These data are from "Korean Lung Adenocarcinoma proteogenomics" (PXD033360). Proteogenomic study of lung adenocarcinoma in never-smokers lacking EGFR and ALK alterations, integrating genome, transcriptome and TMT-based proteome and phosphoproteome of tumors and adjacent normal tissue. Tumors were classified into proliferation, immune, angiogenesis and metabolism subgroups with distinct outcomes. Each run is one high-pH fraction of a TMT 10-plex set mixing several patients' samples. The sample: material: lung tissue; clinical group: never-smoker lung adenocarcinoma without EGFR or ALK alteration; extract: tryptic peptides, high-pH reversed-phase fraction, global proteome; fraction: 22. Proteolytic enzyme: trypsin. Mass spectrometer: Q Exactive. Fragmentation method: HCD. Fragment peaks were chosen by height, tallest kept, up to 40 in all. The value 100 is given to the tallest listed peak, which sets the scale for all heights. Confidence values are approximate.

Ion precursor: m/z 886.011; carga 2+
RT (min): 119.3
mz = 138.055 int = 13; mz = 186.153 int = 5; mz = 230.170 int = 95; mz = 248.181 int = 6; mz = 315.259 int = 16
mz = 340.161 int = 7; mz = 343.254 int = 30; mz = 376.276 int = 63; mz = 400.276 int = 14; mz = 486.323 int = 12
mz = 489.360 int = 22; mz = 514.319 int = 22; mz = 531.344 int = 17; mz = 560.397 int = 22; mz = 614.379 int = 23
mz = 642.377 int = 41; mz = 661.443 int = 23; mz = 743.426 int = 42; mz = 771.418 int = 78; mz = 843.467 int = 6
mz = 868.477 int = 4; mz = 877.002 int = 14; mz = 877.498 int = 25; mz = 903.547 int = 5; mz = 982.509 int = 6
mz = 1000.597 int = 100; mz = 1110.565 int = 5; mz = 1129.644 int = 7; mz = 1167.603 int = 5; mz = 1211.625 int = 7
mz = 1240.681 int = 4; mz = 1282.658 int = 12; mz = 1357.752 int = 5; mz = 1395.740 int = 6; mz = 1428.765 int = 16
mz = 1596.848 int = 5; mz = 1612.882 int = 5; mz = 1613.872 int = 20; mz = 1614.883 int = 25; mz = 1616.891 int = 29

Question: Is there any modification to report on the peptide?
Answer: Yes. To be listed: a TMT 6/10/11-plex tag on the N-terminus and a TMT 6/10/11-plex tag on K13.

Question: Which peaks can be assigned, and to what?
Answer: y_1 (376.276), y_2 (489.360), y_3 (560.397), y_4 (661.443), y_7 (903.547), y_8 (1000.597), y_9 (1129.644), y_12 (1428.765), b_1 (343.254), b_2 (400.276), b_3 (514.319), b_4 (642.377), b_5 (771.418), b_6 (868.477), b_8 (982.509), b_9 (1110.565), b_10 (1211.625), b_11 (1282.658), b_12 (1395.740), y_10-NH3 (1240.681), a_1 (315.259), a_3 (486.323), a_4 (614.379), a_5 (743.426), p-H2O++ (877.002), p-NH3++ (877.498), int PGGQ (340.161), cleaved tag (230.170)

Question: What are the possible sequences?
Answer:
1) [TMT6plex]-LGNQEPGGQTALK[TMT6plex] (confidence 0.99)

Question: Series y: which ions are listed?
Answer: y1, y2, y3, y4, y7, y8, y9 and y12.

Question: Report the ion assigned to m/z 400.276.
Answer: Ion: b_2. m/z: 400.276. Corresponds to the first 2 residues (LG), charge 1+.

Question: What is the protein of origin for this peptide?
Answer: Alpha-2-antiplasmin (SERPINF2, P08697), residues 52 to 64.

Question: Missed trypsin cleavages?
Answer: There are none.